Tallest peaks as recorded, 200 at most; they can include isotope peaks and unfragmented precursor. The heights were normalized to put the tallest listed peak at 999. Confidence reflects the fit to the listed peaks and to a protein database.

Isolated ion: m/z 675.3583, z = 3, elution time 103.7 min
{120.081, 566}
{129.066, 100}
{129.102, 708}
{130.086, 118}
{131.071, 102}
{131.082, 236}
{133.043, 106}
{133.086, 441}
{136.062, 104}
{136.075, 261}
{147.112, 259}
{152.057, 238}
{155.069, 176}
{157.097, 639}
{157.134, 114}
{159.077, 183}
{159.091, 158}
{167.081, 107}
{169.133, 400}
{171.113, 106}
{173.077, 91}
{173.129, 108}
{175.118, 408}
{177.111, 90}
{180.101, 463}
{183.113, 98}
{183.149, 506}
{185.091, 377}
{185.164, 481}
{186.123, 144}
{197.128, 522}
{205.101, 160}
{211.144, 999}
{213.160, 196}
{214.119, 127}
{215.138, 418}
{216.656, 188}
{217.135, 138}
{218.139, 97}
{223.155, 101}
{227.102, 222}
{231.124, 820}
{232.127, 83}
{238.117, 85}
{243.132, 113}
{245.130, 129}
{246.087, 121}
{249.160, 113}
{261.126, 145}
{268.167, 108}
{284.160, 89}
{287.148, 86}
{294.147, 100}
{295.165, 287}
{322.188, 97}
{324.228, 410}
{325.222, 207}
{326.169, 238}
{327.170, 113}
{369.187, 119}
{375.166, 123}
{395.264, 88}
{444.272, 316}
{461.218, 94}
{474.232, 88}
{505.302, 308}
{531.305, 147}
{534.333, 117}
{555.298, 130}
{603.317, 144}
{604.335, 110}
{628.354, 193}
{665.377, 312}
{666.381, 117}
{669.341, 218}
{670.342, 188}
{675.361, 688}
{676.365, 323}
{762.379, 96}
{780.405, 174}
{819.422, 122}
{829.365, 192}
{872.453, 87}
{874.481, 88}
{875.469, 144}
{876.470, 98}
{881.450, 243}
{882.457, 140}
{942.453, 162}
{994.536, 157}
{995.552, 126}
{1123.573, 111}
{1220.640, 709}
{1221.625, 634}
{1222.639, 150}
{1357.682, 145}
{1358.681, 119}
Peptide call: GTPSPVKHPELTDMVIFR (prob. 99%)
Chemical formula: C91H146N24O26S
Monoisotopic mass: 2023.0561 Da
Precursor error: -1.5 ppm
Precursor neutral mass: 2023.053 Da
Residues whose order the peaks leave open: G1-T2, P3-K7, V15-I16
Ion assignments: immonium F (120.081) | a2 (131.082) | b2 (159.077) | y1 (175.118) | b3-H2O (238.117) | y2 (322.188) | y4 (534.333) | y5 (665.377) | y5+i (666.381) | p-H2O³⁺ (669.341) | p³⁺ (675.361) | y6-H2O (762.379) | y6 (780.405) | y7 (881.450) | y7+i (882.457) | y8 (994.536) | y9 (1123.573) | y10 (1220.640) | y11 (1357.682) | y11+i (1358.681)

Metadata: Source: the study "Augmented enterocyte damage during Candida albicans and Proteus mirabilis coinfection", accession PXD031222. The study's record names Candida albicans and Proteus mirabilis HI4320. The study asks why coinfection of enterocytes with Candida albicans and Proteus mirabilis causes more host cell damage than either microbe alone. For proteomics, P. mirabilis was grown in plain cell culture medium (KBM) or in Candida-conditioned KBM (CCM) for 5 h. Bacterial pellets (proteome) and supernatants (secretome) were analysed to compare hemolysin HpmA abundance. The sample: strain: HI4320; medium: KBM cell culture medium; treatment: none (unconditioned medium); time: 5 h. The proteins underwent trypsin digestion. Spectra from Q Exactive HF.